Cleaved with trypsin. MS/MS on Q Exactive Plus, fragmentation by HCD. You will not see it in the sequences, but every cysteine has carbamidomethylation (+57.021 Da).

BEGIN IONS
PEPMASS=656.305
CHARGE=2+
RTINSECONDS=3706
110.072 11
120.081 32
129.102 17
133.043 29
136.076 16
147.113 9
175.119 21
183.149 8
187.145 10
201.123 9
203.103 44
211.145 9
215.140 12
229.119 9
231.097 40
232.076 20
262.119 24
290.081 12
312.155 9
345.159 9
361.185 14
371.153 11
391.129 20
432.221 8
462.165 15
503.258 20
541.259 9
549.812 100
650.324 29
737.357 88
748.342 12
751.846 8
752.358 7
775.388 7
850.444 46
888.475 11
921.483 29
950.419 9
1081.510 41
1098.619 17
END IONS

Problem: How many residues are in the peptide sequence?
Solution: The peptide is 12 residues long.

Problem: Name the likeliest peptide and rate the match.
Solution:
1. TECALSFAAGER	almost certain, 99%

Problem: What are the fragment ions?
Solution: 175.119 [y1 +R] | 361.185 [y3 +GE] | 432.221 [y4 +A] | 503.258 [y5 +A] | 650.324 [y6 +F] | 737.357 [y7 +S] | 850.444 [y8 +L] | 921.483 [y9 +A] | 1081.510 [y10 +C] | 541.259 [y10^2] | 231.097 [b2 +TE] | 391.129 [b3 +C] | 462.165 [b4 +A] | 203.103 [a2] | 201.123 [internal LS] | 232.076 [internal CA] | 290.081 [internal EC] | 345.159 [internal CAL] | 120.081 [imm(F)] | 133.043 [imm(C(cam))]

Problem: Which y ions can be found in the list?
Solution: y1, y3, y4, y5, y6, y7, y8, y9 and y10.

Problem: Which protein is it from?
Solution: phosphatidylserine decarboxylase (WBGene00281510, A0A2A6CDP1, Pristionchus pacificus), residues 818 to 829.